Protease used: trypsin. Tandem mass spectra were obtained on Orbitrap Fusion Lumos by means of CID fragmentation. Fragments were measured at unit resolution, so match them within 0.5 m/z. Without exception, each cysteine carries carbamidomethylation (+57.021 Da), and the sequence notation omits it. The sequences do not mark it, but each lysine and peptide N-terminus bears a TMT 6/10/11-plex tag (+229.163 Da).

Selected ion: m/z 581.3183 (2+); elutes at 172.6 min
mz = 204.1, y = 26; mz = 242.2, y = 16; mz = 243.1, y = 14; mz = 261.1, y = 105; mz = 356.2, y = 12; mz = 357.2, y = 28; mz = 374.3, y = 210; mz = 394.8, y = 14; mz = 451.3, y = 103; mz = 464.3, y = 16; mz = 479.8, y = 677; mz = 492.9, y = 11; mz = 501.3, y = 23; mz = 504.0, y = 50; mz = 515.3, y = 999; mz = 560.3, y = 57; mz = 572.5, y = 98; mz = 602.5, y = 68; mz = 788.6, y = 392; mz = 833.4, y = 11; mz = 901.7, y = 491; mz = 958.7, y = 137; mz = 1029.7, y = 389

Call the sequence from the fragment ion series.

Since the precursor at m/z 581.3183 has charge 2+, its neutral mass is 1160.622 Da.

y ions in order from the C-terminus, measured from water plus a proton (19.018):
y2 204.1: +185.1 = possibly A + N, or G + Q (order not shown)
y3 261.1: +57.0 = G
y4 374.3: +113.2 = L/I
y5 560.3: +186.0 = W
Difference between MH+ and the last y ion: 601.3 = maybe W + W, after taking off the terminal +229.16

Here is the b series, read from the N-terminus and starting from a proton (1.007):
b 602.5: +601.5 = maybe W + W, after taking off the terminal +229.16
b 788.6: +186.1 = W
b 901.7: +113.1 = L/I
b 958.7: +57.0 = G
b 1029.7: +71.0 = A
Subtract the last b ion from the whole peptide (MH+, less water): 113.9 = N

From these steps alone: <601.5>WLGAN. I and L are not distinguished.

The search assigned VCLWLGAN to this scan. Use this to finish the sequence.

The gap of 601.5 is [TMT6plex]-VC[Carbamidomethyl]L, calculated 601.346.
Whole peptide: calculated 1160.622 Da, measured 1160.622.

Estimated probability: 0.99
Marked peaks:
204.1  y2
261.1  y3
357.2  y4-NH3
374.3  y4
560.3  y5
572.5  parent-H2O++
602.5  b3
788.6  b4
901.7  b5
958.7  b6
1029.7  b7